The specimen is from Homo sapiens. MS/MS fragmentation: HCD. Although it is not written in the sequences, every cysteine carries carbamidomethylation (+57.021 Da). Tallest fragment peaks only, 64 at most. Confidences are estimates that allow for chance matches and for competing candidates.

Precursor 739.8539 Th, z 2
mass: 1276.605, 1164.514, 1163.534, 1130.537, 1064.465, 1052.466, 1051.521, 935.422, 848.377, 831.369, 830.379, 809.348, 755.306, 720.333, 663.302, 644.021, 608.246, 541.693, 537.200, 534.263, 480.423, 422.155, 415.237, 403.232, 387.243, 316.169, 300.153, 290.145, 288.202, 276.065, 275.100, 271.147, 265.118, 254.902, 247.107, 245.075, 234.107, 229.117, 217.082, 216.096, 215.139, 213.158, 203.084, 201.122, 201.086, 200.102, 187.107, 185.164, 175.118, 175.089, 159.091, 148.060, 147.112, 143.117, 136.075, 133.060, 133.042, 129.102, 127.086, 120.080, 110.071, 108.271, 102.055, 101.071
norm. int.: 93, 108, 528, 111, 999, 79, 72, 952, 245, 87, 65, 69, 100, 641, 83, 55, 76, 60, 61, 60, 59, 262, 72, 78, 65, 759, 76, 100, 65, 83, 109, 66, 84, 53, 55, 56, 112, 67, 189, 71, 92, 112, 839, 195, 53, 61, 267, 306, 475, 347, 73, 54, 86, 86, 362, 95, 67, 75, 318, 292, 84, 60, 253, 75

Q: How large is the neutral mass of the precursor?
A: 1477.693 Da. Working: subtract the proton mass 1.00728 from the m/z, then multiply by 2.

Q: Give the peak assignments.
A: y9+ 1064.465 | y8+ 935.422 | b2+ 203.084 | b3+ 316.169 | y6+ 720.333 | y10+ 1163.534 | y1+ 175.118 | a2+ 175.089 | int(LV-CO) 185.164 | immonium E 102.055 | int(VE-CO) 201.122 | int(ES) 217.082 | int(LV) 213.158 | y2+ 290.145 | y11+ 1276.605 | y7-NH3+ 831.369 | y3+ 403.232 | immonium Q 101.071 | b4+ 415.237 | int(SQ) 216.096 | int(VE) 229.117 | y7-H2O+ 830.379 | a4+ 387.243 | y4+ 534.263

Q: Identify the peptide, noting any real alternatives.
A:
1. AMLVESQGEMIDR - 0.99

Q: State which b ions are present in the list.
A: b2, b3 and b4.